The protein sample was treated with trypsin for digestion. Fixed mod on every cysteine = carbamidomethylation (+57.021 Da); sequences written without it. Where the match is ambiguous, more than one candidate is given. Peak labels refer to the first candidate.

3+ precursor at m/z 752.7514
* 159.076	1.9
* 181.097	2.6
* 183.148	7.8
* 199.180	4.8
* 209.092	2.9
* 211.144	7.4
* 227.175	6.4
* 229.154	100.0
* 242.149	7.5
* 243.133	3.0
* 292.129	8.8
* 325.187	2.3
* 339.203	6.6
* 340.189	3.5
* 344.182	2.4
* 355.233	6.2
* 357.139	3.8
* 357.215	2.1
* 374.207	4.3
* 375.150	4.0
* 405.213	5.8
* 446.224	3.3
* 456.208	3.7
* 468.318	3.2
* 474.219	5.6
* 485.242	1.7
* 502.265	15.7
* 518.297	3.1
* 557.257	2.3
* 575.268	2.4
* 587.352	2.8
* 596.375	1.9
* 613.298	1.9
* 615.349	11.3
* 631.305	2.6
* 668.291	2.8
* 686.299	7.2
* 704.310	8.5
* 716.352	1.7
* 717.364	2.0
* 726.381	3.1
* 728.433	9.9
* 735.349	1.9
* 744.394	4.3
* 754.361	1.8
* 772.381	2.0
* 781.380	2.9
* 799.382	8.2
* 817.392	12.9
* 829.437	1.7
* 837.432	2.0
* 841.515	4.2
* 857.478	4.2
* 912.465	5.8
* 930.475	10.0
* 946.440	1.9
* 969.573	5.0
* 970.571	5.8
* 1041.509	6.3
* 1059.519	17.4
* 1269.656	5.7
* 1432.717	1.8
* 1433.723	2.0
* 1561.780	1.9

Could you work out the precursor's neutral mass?
2255.232 Da, from (m/z − 1.00728) × 3.

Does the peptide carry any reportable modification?
None to report.

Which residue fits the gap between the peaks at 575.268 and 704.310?
Here the gap is 129.042, a match for glutamate (E) with its residue mass of 129.043.

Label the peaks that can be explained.
229.154	y2
357.215	y3
159.076	b2
375.150	b4
474.219	b5
575.268	b6
704.310	b7
817.392	b8
930.475	b9
1059.519	b10
1269.656	b12
1432.717	b13
211.144	y2-H2O
339.203	y3-H2O
340.189	y3-NH3
357.139	b4-H2O
456.208	b5-H2O
557.257	b6-H2O
686.299	b7-H2O
799.382	b8-H2O
912.465	b9-H2O
1041.509	b10-H2O
446.224	a5
199.180	internal-LL-CO
227.175	internal-LL
242.149	internal-QL
243.133	internal-EL
292.129	internal-YQ
344.182	internal-TEL
355.233	internal-QLL
374.207	internal-PLY
405.213	internal-LYQ
468.318	internal-QLLL
502.265	internal-PLYQ
518.297	internal-LYQL
615.349	internal-PLYQL
728.433	internal-PLYQLL
1433.723	b13 13C

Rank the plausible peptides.
TGSEVTELLEPLYQLLLQPL (prob. 0.99)

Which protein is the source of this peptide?
Uncharacterized protein (C24_LOCUS7997, A0A5S9WZ03), residues 1239 to 1258; number of other genes with the same peptide: 4.